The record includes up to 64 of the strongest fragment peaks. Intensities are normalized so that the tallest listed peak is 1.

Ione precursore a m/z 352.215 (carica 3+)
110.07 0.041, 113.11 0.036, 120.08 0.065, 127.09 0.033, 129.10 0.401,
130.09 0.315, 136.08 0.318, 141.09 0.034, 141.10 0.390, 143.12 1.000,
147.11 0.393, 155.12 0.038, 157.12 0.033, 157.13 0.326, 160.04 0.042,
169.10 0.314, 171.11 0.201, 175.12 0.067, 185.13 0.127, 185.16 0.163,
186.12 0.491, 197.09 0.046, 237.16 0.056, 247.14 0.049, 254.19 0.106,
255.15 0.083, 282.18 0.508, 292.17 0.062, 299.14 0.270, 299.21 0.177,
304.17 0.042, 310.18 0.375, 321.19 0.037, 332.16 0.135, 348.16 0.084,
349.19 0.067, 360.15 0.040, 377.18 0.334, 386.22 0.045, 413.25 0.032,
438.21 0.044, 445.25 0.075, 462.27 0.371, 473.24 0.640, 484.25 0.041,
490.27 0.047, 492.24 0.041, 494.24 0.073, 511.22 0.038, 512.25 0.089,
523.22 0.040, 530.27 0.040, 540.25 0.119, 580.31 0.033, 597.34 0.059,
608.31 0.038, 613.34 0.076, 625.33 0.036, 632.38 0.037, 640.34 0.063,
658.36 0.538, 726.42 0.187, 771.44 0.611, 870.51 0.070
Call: LAVLK(+57.02)YYK
Posterior probability: 0.75
Precursor neutral mass: 1053.623 Da
Ions assigned: 147.11 y1, 310.18 y2, 473.24 y3, 658.36 y4, 771.44 y5, 386.22 y5^2, 870.51 y6, 185.13 b2, 129.10 y1-H2O, 130.09 y1-NH3, 292.17 y2-H2O, 157.13 a2, 462.27 internal LK(+57.02)Y, 512.25 internal K(+57.02)YY, 136.08 Y immonium

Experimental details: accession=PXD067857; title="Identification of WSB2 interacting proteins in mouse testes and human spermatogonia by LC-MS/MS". The study's record names Homo sapiens and Mus musculus. Digested with trypsin. Spectra were acquired on Orbitrap Fusion Lumos. Fragments with a clear isotope pattern were recalculated as singly charged ions.